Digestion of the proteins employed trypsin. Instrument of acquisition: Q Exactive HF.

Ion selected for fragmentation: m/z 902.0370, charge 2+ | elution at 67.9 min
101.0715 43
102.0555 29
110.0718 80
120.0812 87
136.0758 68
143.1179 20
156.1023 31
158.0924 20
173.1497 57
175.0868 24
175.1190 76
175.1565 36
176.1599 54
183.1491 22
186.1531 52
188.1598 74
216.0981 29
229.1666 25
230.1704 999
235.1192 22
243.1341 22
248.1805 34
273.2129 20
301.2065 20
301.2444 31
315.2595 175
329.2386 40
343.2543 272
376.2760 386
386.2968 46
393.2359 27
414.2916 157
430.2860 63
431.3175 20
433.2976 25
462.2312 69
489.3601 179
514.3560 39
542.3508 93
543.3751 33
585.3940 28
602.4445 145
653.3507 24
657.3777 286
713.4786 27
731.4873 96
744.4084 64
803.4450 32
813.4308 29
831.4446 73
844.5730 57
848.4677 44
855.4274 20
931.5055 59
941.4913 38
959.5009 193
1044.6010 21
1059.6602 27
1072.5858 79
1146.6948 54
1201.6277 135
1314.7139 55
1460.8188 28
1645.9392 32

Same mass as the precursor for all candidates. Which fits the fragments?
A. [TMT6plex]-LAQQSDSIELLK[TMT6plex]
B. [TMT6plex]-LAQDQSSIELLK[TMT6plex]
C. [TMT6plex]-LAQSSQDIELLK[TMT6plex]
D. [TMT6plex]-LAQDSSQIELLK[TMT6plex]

[TMT6plex]-LAQDSSQIELLK[TMT6plex], listed as D. Per candidate, the matched b and y ions number 13 for A, 15 for B, 13 for C and 18 for D.

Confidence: very strong, 99%
Assignments: 230.17 (whole tag) | 376.28 (y(1)) | 657.38 (b(4)) | 343.25 (b(1)) | 959.50 (b(7)) | 489.36 (y(2)) | 315.26 (a(1)) | 414.29 (b(2)) | 602.44 (y(3)) | 1201.63 (b(9)) | 731.49 (y(4)) | 542.35 (b(3)) | 1072.59 (b(8)) | 831.44 (b(6)) | 744.41 (b(5)) | 931.51 (a(7)) | 844.57 (y(5)) | 1314.71 (b(10)) | 1146.69 (y(8)) | 386.30 (a(2)) | 101.07 (imm Q) | 514.36 (a(3)) | 941.49 (b(7)-H2O) | 803.45 (a(6)) | 102.06 (imm E) | 813.43 (b(6)-H2O) | 216.10 (int SQ) | 1460.82 (y(11)) | 1059.66 (y(7)) | 713.48 (y(4)-H2O) | 243.13 (int IE)